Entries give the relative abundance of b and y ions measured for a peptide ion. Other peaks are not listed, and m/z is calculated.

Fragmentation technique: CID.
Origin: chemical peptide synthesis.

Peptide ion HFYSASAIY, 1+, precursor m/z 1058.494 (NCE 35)
[366.20,1] = y3
[448.20,4] = b3
[453.23,1] = y4
[524.27,1] = y5
[535.23,2] = b4
[606.27,7] = b5
[611.30,1] = y6
[693.30,6] = b6
[764.34,38] = b7
[774.37,3] = y7
[877.42,100] = b8
[921.44,1] = y8

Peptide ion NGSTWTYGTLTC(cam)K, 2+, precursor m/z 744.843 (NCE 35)
[259.10,6] = b3
[307.14,11] = y2
[340.18,4] = y6^2
[360.15,7] = b4
[408.19,32] = y3
[421.71,2] = y7^2
[472.23,1] = y8^2
[521.28,18] = y4
[546.23,9] = b5
[565.27,4] = y9^2
[615.79,8] = y10^2
[622.32,19] = y5
[647.28,17] = b6
[659.31,8] = y11^2
[679.34,100] = y6
[687.82,8] = y12^2
[842.41,78] = y7
[867.36,6] = b8
[943.46,99] = y8
[968.41,5] = b9
[1081.49,12] = b10
[1129.53,53] = y9
[1182.54,10] = b11
[1230.58,43] = y10
[1317.61,5] = y11
[1342.57,10] = b12
[1374.64,1] = y12

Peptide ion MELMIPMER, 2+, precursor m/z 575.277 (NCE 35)
[175.12,1] = y1
[261.09,24] = b2
[304.16,1] = y2
[323.17,1] = y5^2
[374.17,23] = b3
[388.69,1] = y6^2
[445.24,6] = y7^2
[505.21,22] = b4
[509.76,3] = y8^2
[532.25,100] = y4
[618.30,56] = b5
[645.34,40] = y5
[715.35,1] = b6
[776.38,30] = y6
[846.39,1] = b7
[889.46,49] = y7
[975.43,2] = b8
[1018.51,3] = y8